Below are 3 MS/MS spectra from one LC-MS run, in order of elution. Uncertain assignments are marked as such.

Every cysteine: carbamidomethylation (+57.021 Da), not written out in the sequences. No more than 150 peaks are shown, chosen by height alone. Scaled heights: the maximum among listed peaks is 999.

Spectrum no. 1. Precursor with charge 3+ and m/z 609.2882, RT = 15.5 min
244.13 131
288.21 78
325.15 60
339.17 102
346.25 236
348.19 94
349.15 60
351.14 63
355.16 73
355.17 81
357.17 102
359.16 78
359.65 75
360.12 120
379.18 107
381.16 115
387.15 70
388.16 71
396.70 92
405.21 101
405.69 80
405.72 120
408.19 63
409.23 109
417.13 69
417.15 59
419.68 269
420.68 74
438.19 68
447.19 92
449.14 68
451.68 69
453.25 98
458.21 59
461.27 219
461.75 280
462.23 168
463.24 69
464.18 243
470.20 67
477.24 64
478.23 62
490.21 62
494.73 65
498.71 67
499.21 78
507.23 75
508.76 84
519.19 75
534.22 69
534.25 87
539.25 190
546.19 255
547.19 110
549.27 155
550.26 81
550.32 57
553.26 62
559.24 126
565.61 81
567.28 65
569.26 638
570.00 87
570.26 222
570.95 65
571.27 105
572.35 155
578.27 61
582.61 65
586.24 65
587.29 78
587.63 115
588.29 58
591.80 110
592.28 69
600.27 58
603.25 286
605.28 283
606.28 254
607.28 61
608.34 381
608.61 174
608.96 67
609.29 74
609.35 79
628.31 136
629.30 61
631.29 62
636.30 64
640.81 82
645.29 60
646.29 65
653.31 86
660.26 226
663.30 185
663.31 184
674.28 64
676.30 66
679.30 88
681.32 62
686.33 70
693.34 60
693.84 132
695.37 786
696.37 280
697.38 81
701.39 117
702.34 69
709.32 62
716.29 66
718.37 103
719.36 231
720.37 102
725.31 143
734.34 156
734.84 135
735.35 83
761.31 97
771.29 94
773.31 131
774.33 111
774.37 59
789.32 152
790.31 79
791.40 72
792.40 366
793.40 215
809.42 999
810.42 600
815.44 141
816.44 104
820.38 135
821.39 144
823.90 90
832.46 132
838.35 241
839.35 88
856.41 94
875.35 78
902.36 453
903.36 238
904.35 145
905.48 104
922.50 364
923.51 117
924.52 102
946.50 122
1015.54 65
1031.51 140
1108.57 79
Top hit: unidentified

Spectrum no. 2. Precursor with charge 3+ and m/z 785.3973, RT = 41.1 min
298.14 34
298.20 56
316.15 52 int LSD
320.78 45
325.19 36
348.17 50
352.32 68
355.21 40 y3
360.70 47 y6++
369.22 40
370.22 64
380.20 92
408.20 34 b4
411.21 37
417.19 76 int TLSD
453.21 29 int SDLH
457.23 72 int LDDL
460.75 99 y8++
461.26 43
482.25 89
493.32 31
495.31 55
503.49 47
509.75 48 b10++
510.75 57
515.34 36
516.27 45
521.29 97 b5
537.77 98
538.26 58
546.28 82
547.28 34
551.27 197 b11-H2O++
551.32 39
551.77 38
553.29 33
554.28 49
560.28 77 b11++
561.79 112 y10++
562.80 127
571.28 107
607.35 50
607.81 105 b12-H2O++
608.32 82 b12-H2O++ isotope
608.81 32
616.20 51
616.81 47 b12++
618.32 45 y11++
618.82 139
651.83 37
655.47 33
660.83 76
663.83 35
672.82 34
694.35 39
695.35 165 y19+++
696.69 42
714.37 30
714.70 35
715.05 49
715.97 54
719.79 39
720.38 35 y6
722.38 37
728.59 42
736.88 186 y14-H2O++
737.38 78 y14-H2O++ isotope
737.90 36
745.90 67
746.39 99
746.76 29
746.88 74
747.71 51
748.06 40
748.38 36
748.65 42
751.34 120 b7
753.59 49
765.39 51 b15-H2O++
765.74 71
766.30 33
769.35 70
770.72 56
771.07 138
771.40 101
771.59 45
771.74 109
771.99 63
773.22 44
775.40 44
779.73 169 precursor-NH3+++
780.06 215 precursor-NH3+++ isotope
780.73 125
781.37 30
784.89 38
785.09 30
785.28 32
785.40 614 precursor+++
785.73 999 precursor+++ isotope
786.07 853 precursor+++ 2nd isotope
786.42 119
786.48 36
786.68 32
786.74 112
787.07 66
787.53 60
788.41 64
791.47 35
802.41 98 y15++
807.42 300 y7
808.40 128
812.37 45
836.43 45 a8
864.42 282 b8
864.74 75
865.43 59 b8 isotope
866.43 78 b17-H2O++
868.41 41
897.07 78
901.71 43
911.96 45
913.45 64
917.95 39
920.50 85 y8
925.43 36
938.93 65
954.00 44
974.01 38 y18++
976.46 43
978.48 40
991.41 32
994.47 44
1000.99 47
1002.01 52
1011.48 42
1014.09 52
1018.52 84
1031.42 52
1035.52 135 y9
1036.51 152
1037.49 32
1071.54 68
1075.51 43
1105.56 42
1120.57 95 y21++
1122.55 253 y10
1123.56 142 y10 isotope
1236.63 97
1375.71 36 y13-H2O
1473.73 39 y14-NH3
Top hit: [Carbamyl]-AVGHLDDLPGTLSDLSDLHAHK
Posterior probability: 0.60

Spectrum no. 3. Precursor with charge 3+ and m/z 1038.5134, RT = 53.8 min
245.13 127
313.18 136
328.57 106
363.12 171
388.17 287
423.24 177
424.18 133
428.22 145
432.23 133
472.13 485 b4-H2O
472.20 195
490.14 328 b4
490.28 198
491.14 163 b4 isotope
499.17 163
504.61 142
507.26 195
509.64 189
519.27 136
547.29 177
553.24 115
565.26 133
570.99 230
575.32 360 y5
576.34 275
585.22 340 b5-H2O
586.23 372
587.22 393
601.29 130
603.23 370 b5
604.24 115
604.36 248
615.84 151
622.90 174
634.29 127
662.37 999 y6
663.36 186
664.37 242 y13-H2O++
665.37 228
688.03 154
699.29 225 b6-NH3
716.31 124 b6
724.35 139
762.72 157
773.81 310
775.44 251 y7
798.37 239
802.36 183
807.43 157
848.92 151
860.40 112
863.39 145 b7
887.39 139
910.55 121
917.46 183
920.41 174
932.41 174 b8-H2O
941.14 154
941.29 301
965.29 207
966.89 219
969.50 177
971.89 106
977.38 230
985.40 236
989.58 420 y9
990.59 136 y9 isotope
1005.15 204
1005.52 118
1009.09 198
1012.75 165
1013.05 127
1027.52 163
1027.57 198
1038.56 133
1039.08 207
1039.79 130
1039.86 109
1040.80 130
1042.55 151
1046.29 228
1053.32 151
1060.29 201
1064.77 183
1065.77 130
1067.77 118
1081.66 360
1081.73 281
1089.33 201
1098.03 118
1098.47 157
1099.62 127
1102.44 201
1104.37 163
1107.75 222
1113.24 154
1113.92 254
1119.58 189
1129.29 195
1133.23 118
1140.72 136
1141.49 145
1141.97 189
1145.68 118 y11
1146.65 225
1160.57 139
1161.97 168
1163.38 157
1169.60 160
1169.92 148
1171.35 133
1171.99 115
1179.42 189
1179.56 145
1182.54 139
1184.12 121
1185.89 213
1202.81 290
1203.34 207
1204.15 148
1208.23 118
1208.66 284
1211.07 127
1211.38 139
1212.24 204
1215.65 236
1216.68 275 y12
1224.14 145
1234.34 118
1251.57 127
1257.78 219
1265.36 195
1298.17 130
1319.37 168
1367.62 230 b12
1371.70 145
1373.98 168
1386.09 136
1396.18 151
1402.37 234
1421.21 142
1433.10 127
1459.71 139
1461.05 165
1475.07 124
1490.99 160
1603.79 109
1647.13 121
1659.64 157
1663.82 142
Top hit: CN[Ammonia-loss]MTLLFSFAQAVACAEAGVTLISPFVGR
Posterior probability: 0.40

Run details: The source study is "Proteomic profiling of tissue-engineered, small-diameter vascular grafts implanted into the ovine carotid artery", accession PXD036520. Sampled organism(s): Ovis aries. Peptides were generated by digestion with trypsin. For these measurements the instrument was timsTOF Pro.